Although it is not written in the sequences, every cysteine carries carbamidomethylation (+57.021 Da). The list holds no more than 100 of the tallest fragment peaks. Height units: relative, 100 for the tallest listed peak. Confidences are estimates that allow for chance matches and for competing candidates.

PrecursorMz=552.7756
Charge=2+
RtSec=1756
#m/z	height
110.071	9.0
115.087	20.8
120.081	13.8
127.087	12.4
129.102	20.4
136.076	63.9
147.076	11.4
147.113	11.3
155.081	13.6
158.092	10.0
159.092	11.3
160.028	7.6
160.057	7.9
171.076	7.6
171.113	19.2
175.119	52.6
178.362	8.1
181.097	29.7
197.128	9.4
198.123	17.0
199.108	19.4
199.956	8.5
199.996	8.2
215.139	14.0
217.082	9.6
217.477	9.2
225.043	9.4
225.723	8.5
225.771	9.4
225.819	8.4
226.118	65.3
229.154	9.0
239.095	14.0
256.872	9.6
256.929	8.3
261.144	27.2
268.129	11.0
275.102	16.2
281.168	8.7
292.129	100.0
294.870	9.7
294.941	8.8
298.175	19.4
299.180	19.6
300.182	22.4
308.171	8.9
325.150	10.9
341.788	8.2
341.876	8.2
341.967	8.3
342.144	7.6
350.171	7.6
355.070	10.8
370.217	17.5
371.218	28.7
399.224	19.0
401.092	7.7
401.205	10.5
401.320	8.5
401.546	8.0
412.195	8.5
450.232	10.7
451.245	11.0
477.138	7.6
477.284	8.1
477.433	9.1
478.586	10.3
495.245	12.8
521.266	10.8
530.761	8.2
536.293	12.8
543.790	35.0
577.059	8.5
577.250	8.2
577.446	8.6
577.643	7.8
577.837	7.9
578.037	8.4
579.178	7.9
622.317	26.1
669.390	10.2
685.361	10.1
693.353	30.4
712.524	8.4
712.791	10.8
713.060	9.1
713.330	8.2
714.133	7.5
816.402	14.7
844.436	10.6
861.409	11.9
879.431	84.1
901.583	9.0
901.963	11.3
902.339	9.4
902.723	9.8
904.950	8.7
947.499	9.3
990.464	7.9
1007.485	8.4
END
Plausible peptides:
* PQWATASTSR, 99%
Error: +0.6 ppm
Matched intensity: 25%
Cleavages seen: 7 of 9
Protein: acyl-CoA oxidase (A0A0F7ST84)
Protein's organism: Phaffia rhodozyma
Neutral mass: 1103.537 Da
Order taken from the database: S7-S9
Peaks accounted for: 158.09 is y1-NH3; 159.09 is immonium W; 175.12 is y1; 198.12 is a2; 226.12 is b2; 412.20 is b3; 450.23 is y4; 495.25 is y9-H2O++; 521.27 is y5; 622.32 is y6; 693.35 is y7; 861.41 is y8-H2O; 879.43 is y8; 990.46 is y9-NH3; 1007.49 is y9

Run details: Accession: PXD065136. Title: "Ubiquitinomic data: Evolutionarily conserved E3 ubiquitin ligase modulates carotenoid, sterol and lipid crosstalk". Sampled organism(s): Phaffia rhodozyma. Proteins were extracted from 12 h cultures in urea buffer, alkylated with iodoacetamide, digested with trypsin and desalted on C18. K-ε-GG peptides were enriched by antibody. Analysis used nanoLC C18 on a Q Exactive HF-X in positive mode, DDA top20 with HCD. Recorded for this sample: strain: CBS 6938; material: cells; time: 12 h culture; extract: K-ε-GG ubiquitin remnant peptide enrichment. Proteolysis: trypsin. Setup: Q Exactive HF-X, HCD.